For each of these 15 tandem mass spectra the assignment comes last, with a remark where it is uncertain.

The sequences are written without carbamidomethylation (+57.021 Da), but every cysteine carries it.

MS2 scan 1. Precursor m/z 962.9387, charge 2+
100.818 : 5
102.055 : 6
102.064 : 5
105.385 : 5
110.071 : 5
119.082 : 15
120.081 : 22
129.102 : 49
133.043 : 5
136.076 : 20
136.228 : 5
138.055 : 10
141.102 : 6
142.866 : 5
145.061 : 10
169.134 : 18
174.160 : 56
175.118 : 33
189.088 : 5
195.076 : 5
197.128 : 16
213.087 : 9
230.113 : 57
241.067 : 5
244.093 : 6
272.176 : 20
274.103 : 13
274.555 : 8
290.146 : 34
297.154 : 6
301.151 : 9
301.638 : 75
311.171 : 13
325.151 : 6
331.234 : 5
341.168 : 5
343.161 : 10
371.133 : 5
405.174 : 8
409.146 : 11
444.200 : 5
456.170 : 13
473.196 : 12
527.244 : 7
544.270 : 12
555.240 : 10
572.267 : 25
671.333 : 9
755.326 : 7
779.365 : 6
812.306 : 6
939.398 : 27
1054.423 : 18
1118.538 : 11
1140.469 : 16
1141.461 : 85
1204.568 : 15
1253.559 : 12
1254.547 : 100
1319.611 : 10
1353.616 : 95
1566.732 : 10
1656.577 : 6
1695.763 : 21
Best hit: TQENVVLSN[Deamidated]CNFLDDR
Assignment confidence: firm, 99%
Not ruled out: none
Share of listed intensity explained: 55%
Residues whose order the peaks leave open: T1-Q2, N11-L13
Fragment ions:
102.055 Imm-E
120.081 Imm-F
133.043 Imm-C(cam)
175.118 y1
213.087 b2-17
230.113 b2
244.093 int. EN
290.146 y2
325.151 int. ENV-18
343.161 int. ENV
405.174 y3
456.170 b4-17
473.196 b4
544.270 a5
555.240 b5-17
572.267 b5
671.333 b6
779.365 y6
939.398 y7
1054.423 y8
1141.461 y9
1254.547 y10
1353.616 y11
1566.732 y13
1695.763 y14

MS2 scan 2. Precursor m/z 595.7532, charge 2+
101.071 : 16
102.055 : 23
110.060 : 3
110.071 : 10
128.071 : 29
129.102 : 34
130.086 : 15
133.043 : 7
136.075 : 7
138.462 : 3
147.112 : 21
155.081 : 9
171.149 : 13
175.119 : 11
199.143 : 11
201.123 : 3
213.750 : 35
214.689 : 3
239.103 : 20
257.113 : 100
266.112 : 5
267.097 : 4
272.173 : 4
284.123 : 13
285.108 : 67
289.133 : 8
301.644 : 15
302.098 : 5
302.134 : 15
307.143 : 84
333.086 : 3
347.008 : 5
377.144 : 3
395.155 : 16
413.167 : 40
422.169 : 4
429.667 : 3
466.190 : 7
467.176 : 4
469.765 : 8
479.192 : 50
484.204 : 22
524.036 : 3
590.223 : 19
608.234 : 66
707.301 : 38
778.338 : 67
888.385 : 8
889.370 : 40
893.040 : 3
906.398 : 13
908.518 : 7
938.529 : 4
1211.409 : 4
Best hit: [Delta:H(2)C(2)]-EEQAVEGDCK
Assignment confidence: good, 85%
Not ruled out: something unlisted (speculative, 15%)
Share of listed intensity explained: 79%
Residues whose order the peaks leave open: E1-E2
Fragment ions:
101.071 Imm-Q
102.055 Imm-E
128.071 a1
129.102 y1-18
130.086 y1-17
133.043 Imm-C(cam)
147.112 y1
257.113 a2
267.097 b2-18
285.108 b2
289.133 y2-18
302.098 int. EGD
307.143 y2
333.086 int. GDC
395.155 b3-18
413.167 b3
422.169 y3
466.190 b4-18
467.176 b4-17
479.192 y4
484.204 b4
590.223 y5-18
608.234 y5
707.301 y6
778.338 y7
888.385 y8-18
889.370 y8-17
906.398 y8

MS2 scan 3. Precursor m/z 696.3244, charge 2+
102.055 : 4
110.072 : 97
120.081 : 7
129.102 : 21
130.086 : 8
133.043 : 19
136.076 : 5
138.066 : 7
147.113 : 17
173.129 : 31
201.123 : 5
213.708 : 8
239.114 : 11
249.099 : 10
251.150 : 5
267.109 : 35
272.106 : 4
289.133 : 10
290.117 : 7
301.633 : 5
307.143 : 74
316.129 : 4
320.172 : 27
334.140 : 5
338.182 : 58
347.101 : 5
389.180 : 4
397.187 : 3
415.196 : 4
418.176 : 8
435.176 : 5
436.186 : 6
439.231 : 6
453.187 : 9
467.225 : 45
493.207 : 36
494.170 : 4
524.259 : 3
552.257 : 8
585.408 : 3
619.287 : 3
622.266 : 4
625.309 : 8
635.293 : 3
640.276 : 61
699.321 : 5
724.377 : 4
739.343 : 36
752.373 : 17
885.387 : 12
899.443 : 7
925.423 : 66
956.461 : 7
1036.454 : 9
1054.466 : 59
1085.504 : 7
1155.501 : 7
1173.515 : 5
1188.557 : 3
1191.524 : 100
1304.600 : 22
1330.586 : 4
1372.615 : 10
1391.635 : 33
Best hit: SLHEWVFGECK
Assignment confidence: firm, 99%
Not ruled out: none
Share of listed intensity explained: 92%
Specificity: one end was not made by the enzyme
Residues whose order the peaks leave open: none
Fragment ions:
102.055 Imm-E
110.072 Imm-H
120.081 Imm-F
129.102 y1-18
130.086 y1-17
133.043 Imm-C(cam)
147.113 y1
173.129 a2
201.123 b2
239.114 int. HE-28
249.099 int. HE-18
251.150 int. LH
267.109 int. HE
289.133 y2-18
290.117 y2-17
307.143 y2
316.129 int. EW
320.172 b3-18
334.140 int. FGE
338.182 b3
347.101 int. GEC
397.187 int. EWV-18
415.196 int. EWV
418.176 y3-18
435.176 int. HEW-18
436.186 y3
439.231 a4
453.187 int. HEW
467.225 b4
493.207 y4
494.170 int. FGEC
552.257 int. HEWV
622.266 y5-18
635.293 b5-18
640.276 y5
724.377 a6
739.343 y6
752.373 b6
899.443 b7
925.423 y7
956.461 b8
1036.454 y8-18
1054.466 y8
1085.504 b9
1173.515 y9-18
1191.524 y9
1304.600 y10
1391.635 parent

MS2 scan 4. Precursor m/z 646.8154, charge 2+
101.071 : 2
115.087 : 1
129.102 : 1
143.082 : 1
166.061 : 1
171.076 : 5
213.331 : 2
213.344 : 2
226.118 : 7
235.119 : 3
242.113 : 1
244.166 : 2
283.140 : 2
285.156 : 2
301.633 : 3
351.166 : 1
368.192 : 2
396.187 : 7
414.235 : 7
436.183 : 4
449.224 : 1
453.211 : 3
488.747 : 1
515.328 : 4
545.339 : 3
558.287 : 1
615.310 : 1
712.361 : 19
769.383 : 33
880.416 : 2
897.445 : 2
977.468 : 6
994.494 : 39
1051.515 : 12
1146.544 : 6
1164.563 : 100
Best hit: GAP[Oxidation]GPQGPGGSP[Oxidation]GPK
Assignment confidence: fair, 75%
Not ruled out: something unlisted (speculative, 25%)
Fragment ions:
101.071 a2
129.102 y1-18
143.082 int. P[Oxidation]G-28
171.076 int. P[Oxidation]G
226.118 int. PQ
242.113 b3
244.166 y2
283.140 int. GPQ
368.192 a5
396.187 b5
414.235 y4
449.224 y10(2+)
453.211 int. P[Oxidation]GPQG
488.747 y11-18(2+)
558.287 y6
615.310 y7
712.361 y8
769.383 y9
880.416 y10-17
897.445 y10
977.468 y11-17
994.494 y11
1051.515 y12
1146.544 y13-18
1164.563 y13

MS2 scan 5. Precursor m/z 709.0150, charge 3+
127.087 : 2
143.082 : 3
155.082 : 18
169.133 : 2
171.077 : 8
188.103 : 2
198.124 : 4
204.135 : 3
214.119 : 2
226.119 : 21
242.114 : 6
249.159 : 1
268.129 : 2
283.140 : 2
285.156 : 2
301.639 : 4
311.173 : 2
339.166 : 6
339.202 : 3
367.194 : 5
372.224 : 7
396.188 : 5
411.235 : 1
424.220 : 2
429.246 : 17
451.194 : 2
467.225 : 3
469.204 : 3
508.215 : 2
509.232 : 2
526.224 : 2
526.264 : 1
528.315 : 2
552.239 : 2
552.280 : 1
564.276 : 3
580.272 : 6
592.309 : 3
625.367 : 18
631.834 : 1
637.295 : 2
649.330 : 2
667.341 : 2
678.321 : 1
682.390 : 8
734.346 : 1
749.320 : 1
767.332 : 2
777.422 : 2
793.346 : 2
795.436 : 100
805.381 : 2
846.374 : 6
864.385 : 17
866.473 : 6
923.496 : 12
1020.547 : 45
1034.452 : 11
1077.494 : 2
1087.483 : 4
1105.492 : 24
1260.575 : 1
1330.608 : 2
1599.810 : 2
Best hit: GEGGPAGPP[Oxidation]GAP[Oxidation]GAPGAP[Oxidation]GPVGPAGK
Assignment confidence: fair, 70%
Not ruled out: something unlisted (speculative, 30%)
Fragment ions:
127.087 int. GP-28
143.082 int. P[Oxidation]G-28
155.082 int. GP
171.077 int. P[Oxidation]G
204.135 y2
226.119 int. GPA
242.114 int. P[Oxidation]GA
268.129 int. GPP[Oxidation]
283.140 int. GGPA
311.173 int. GPVG
339.166 int. AGPP[Oxidation]
372.224 y4
396.188 int. P[Oxidation]GAPG
424.220 int. P[Oxidation]GPVG
429.246 y5
451.194 b6-18
467.225 int. P[Oxidation]GAPGA
469.204 b6
508.215 b7-18
509.232 int. PP[Oxidation]GAP[Oxidation]G
526.224 b7
528.315 y6
625.367 y7
682.390 y8
793.346 b10
795.436 y9
846.374 b11-18
864.385 b11
866.473 y10
923.496 y11
1020.547 y12
1034.452 b13
1077.494 a14
1087.483 b14-18
1105.492 b14
1330.608 b17
1599.810 y19

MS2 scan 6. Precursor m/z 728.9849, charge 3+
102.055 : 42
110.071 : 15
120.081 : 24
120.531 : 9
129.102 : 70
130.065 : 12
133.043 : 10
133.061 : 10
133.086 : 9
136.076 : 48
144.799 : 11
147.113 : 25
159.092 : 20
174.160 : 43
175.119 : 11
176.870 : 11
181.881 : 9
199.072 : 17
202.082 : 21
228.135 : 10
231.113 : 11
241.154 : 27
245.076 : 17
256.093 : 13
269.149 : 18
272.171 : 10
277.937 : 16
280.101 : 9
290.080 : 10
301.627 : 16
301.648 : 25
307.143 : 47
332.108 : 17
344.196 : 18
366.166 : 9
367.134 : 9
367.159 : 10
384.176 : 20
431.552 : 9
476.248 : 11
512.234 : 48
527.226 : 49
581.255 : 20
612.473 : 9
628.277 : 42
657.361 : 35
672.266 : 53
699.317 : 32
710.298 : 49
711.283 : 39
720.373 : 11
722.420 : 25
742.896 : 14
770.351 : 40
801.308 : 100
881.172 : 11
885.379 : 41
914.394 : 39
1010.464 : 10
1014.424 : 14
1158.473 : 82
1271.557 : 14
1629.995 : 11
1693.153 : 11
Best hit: [Delta:H(2)C(2)]-ELDQCEILGSEDAATGYCK
Assignment confidence: good, 90%
Not ruled out: none
Share of listed intensity explained: 59%
Residues whose order the peaks leave open: E1-L2, G9-S10, G16-Y17
Fragment ions:
102.055 Imm-E
129.102 y1-18
133.043 Imm-C(cam)
136.076 Imm-Y
147.113 y1
241.154 a2
245.076 int. ED
269.149 b2
290.080 int. CE
307.143 y2
332.108 int. SED
366.166 b3-18
384.176 b3
512.234 b4
527.226 y4
628.277 y5
672.266 b5
699.317 y6
770.351 y7
801.308 b6
885.379 y8
914.394 b7
1014.424 y9
1158.473 y11
1271.557 y12

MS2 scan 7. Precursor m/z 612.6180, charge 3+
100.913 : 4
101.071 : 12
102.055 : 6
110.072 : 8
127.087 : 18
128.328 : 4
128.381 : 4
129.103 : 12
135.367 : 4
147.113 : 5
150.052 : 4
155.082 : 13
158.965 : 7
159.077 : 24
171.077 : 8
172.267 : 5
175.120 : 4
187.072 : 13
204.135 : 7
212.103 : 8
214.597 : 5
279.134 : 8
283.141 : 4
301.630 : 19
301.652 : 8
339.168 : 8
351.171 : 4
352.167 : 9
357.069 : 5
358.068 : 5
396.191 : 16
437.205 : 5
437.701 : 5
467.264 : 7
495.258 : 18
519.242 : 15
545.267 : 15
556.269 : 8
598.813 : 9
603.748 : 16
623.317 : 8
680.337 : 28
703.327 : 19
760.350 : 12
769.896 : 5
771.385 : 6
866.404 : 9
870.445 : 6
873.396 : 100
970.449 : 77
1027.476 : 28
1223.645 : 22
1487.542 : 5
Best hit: GEP[Oxidation]GPAGVQGPP[Oxidation]GPSGEEGK
Assignment confidence: speculative, 35%
Not ruled out: something unlisted (fair, 65%)
Fragment ions:
101.071 Imm-Q
102.055 Imm-E
127.087 int. GP-28
129.103 y1-18
147.113 y1
155.082 int. GP
159.077 a2
171.077 int. P[Oxidation]G
187.072 b2
204.135 y2
283.141 int. QGP
339.168 int. P[Oxidation]GPA
352.167 y7(2+)
396.191 int. QGPP[Oxidation]
437.205 y9(2+)
495.258 int. P[Oxidation]GPAGV
519.242 y5
703.327 y7
760.350 y8
866.404 b10
873.396 y9
970.449 y10
1027.476 y11

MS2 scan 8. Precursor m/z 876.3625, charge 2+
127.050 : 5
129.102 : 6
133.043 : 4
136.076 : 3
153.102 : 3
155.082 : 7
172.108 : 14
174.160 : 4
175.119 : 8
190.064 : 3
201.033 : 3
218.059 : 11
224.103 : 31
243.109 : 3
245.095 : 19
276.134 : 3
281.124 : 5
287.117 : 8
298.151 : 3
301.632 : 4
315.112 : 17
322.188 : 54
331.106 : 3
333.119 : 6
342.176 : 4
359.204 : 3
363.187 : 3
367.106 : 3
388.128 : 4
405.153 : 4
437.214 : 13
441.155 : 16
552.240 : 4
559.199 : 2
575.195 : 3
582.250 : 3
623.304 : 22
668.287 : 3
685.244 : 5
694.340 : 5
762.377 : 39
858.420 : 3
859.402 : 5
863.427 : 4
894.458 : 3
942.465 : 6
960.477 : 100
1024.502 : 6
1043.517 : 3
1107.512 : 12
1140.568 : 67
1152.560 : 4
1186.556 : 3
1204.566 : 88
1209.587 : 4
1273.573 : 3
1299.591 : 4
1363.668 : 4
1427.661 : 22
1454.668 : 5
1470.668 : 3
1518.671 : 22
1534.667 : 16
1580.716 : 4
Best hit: GCP[Oxidation]GCPM[Oxidation]PTPLDDFR
Assignment confidence: fair, 70%
Not ruled out: something unlisted (speculative, 30%)
Fragment ions:
133.043 Imm-C(cam)
175.119 y1
190.064 a2
218.059 b2
245.095 int. PM[Oxidation]
315.112 int. GCP
322.188 y2
331.106 b3
388.128 b4
437.214 y3
552.240 y4
575.195 int. P[Oxidation]GCPM[Oxidation]
762.377 y6
863.427 y7
942.465 y8-18
960.477 y8
1043.517 y9-64
1107.512 y9
1140.568 y10-64
1186.556 y10-18
1204.566 y10
1470.668 y13-64
1534.667 y13

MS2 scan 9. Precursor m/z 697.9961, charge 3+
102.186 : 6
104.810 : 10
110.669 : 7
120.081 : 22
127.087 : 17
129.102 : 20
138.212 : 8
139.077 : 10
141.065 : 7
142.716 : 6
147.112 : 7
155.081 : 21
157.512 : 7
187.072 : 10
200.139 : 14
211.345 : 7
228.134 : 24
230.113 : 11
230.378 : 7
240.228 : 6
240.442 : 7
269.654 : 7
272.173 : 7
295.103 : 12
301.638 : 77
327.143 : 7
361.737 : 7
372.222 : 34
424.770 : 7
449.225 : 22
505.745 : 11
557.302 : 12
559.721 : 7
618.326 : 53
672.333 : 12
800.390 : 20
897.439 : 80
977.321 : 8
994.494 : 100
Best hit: GESGPP[Oxidation]GPAGFAGPPGADGQPGAK
Assignment confidence: speculative, 35%
Not ruled out: something unlisted (fair, 65%)
Fragment ions:
120.081 Imm-F
127.087 int. GP-28
129.102 y1-18
147.112 y1
155.081 int. GP
187.072 b2
200.139 y2-18
372.222 y4
449.225 y10(2+)
557.302 y6
672.333 y7
800.390 y9
897.439 y10
994.494 y11

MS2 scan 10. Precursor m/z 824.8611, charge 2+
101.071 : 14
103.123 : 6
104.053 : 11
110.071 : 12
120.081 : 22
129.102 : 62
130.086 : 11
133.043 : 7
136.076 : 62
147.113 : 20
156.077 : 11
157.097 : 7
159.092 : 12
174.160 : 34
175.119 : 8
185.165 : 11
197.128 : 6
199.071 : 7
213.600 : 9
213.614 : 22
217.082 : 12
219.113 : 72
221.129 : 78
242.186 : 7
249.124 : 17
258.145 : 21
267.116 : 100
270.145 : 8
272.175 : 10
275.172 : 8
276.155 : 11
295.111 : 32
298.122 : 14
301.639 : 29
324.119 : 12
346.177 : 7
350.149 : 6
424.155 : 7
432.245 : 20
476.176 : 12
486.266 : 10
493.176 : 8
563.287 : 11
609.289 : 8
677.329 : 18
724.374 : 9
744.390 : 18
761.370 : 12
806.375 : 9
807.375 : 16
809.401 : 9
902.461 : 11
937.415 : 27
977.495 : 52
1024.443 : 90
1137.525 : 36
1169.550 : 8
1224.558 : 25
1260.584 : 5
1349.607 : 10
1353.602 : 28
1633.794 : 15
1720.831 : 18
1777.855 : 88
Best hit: YMESLSMENMGVEK isolated at M+1
Assignment confidence: firm, 99%
Not ruled out: none
Share of listed intensity explained: 45%
Residues whose order the peaks leave open: Y1-M2, G11-V12
Fragment ions:
104.053 Imm-M
129.102 y1-18
130.086 y1-17
136.076 Imm-Y
147.113 y1
258.145 y2-18
267.116 a2
276.155 y2
295.111 b2
424.155 b3
432.245 y4
493.176 b4-18
563.287 y5
677.329 y6
806.375 y7
807.375 y7+i
937.415 y8
1024.443 y9
1137.525 y10
1224.558 y11
1353.602 y12

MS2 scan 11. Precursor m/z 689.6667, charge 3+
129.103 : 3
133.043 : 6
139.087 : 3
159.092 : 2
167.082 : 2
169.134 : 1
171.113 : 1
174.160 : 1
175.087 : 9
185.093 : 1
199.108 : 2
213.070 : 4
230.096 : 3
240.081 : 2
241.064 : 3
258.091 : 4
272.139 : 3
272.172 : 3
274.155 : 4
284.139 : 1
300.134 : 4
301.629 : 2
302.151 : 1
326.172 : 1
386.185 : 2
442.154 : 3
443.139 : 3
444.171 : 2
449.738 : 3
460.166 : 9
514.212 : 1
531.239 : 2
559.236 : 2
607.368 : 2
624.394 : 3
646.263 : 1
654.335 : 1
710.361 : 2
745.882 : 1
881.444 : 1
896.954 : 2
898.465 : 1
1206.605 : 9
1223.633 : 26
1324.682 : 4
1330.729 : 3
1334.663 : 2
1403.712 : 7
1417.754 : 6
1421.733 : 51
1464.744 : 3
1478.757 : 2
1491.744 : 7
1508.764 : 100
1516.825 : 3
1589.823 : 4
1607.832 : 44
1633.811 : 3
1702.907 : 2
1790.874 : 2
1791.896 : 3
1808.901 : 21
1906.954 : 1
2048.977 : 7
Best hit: CPW[Oxidation]VSPTPVENCPVRPR
Assignment confidence: fair, 75%
Not ruled out: something unlisted (speculative, 25%)
Fragment ions:
133.043 a1
159.092 Imm-W
167.082 int. SP-18
171.113 int. PT-28
185.093 int. SP
199.108 int. PT
230.096 a2
240.081 b2-18
258.091 b2
272.139 int. PW[Oxidation]-28
272.172 y2
274.155 int. W[Oxidation]V-28
300.134 int. PW[Oxidation]
302.151 int. W[Oxidation]V
326.172 int. PVE
442.154 b3-18
449.738 y7(2+)
460.166 b3
531.239 a4
559.236 b4
607.368 y5-17
624.394 y5
646.263 b5
654.335 y11-17(2+)
745.882 y13-18(2+)
881.444 y7-17
898.465 y7
1206.605 y10-17
1223.633 y10
1324.682 y11
1403.712 y12-18
1421.733 y12
1491.744 y13-17
1508.764 y13
1589.823 y14-18
1607.832 y14
1791.896 y15-18
1906.954 y16

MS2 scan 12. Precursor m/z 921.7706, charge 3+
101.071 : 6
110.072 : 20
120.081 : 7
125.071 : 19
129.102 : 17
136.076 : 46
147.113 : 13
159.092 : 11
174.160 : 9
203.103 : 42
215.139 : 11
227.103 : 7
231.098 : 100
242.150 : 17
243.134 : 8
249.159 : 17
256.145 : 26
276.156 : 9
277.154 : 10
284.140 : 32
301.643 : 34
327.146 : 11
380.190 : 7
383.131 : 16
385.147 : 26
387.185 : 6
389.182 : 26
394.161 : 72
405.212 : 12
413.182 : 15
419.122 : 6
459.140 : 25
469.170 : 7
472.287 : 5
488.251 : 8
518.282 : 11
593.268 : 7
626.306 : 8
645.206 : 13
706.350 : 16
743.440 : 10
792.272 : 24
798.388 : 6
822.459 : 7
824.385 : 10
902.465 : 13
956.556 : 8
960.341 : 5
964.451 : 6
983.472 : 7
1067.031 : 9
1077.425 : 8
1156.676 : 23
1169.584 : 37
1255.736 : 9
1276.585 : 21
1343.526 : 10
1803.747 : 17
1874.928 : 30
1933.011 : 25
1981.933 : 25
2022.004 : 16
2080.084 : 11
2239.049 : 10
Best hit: TEYIQFPEAASHLP[Oxidation]TCPWTIEEK
Assignment confidence: speculative, 35%
Not ruled out: something unlisted (fair, 65%)
Fragment ions:
101.071 Imm-Q
110.072 Imm-H
120.081 Imm-F
129.102 y1-18
136.076 Imm-Y
147.113 y1
159.092 Imm-W
203.103 y3(2+)
231.098 b2
276.156 y2
387.185 y3-18
394.161 b3
405.212 int. YIQ
518.282 y4
593.268 int. PEAASH
902.465 y7
1276.585 y10
1981.933 y17
2239.049 y19-18

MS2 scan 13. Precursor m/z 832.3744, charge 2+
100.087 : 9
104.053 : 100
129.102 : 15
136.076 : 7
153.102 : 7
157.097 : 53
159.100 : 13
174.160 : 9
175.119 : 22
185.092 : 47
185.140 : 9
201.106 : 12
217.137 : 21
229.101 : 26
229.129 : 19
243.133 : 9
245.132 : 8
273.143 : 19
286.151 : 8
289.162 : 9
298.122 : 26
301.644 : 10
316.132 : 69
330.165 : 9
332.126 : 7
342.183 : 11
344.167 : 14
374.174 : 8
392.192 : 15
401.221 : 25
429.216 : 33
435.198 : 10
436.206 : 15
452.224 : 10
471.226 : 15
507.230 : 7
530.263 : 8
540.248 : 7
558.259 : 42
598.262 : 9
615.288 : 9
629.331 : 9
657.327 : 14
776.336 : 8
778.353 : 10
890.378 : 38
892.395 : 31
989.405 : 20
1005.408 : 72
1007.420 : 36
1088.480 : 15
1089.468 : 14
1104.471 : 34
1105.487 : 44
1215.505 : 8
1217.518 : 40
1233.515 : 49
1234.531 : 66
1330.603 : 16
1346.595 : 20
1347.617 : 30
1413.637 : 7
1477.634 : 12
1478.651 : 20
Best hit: SPMIEVNNYYYNR isolated at M+1
Assignment confidence: good, 85%
Not ruled out: something unlisted (speculative, 15%)
Share of listed intensity explained: 54%
Residues whose order the peaks leave open: S1-P2
Fragment ions:
104.053 Imm-M
136.076 Imm-Y
157.097 a2
175.119 y1
185.092 b2
201.106 int. PM-28
217.137 int. MI-28
229.101 int. PM
243.133 int. IE
245.132 int. MI
289.162 y2
298.122 b3-18
316.132 b3
342.183 int. PMI
374.174 int. MIE
401.221 a4
429.216 b4
435.198 y3-17
452.224 y3
471.226 int. PMIE
530.263 a5
540.248 b5-18
558.259 b5
598.262 y4-17
615.288 y4
629.331 a6
657.327 b6
778.353 y5
892.395 y6
989.405 y7-17
1088.480 y8-17
1217.518 y9-17
1330.603 y10-17

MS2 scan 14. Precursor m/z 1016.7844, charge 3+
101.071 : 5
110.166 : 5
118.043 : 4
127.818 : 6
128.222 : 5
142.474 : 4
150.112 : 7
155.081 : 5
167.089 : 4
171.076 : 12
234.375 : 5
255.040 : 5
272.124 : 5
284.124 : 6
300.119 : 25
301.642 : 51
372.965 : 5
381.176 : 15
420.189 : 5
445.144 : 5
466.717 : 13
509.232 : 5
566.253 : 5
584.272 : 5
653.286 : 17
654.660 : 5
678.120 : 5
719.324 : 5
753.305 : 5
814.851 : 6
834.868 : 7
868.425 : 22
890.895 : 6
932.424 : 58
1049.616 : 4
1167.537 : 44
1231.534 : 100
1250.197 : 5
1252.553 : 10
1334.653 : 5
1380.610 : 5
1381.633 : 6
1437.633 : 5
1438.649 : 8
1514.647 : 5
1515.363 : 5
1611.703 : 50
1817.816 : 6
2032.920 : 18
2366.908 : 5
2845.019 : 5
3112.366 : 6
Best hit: GPP[Oxidation]GPSGSP[Oxidation]GPQGFQGPPGEP[Oxidation]GEP[Oxidation]GASGAMGP[Oxidation]R
Assignment confidence: speculative, 25%
Not ruled out: GPPGP[Oxidation]SGSP[Oxidation]GPQGFQGPPGEP[Oxidation]GEP[Oxidation]GASGAM[Oxidation]GPR (speculative, 10%); something unlisted (fair, 65%)
Same sequence; the site is what is uncertain.
Fragment ions, taking the likeliest candidate:
101.071 Imm-Q
155.081 b2
171.076 int. P[Oxidation]G
284.124 int. PGE
300.119 int. GEP[Oxidation]
381.176 int. PPGE
466.717 y10(2+)
509.232 b6
566.253 b7
653.286 b8
834.868 y18(2+)
932.424 y10
1231.534 y13
1252.553 b14
1380.610 b15
1437.633 b16
1514.647 y16
1611.703 y17
1817.816 b20

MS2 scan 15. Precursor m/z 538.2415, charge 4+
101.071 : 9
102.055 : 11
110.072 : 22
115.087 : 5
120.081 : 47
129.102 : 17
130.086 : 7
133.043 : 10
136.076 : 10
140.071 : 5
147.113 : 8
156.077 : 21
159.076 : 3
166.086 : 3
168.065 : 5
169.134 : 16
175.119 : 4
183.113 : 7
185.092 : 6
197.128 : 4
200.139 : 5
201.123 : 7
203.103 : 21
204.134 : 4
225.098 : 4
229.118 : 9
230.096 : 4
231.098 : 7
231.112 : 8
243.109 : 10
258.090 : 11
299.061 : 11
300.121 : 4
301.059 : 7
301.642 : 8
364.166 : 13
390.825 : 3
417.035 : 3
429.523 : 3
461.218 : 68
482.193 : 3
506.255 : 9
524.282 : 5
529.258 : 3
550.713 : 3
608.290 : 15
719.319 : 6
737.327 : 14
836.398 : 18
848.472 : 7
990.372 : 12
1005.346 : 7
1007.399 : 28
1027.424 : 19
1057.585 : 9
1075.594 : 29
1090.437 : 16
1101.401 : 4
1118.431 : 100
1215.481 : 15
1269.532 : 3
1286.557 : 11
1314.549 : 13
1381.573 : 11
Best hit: LDEDHHT[Dehydrated]CQPVVEFPCGK
Assignment confidence: speculative, 30%
Not ruled out: LDED[Dehydrated]HHTCQPVVEFPCGK (speculative, 30%); LDE[Dehydrated]DHHTCQPVVEFPCGK (speculative, 25%); something unlisted (speculative, 15%)
Same sequence; the site is what is uncertain.
Fragment ions, taking the likeliest candidate:
101.071 Imm-Q
102.055 Imm-E
110.072 Imm-H
120.081 Imm-F
129.102 y1-18
130.086 y1-17
133.043 Imm-C(cam)
147.113 y1
169.134 int. PV-28
197.128 int. PV
201.123 a2
204.134 y2
229.118 b2
230.096 int. PC-28
231.112 y4(2+)
258.090 int. PC
364.166 y3
461.218 y4
550.713 b9-18(2+)
608.290 y5
719.319 y6-18
737.327 y6
836.398 y7
990.372 b8
1090.437 a9
1101.401 b9-17
1118.431 b9
1215.481 b10
1286.557 a11
1314.549 b11

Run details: The sample comes from Xenopus laevis. Stage NF60 calvaria cleaned with collagenase/trypsin and dried, chondroitinase-treated, then extracted sequentially with 4 M guanidine (E1) and 0.5 M EDTA (E2). SP3 cleanup and trypsin digestion, reversed-phase nanoLC on UltiMate 3000 with Q Exactive HF-X, HCD. Cleavage enzyme: trypsin. Instrument = Q Exactive HF-X. Fragments with a clear isotope pattern were recalculated as singly charged ions.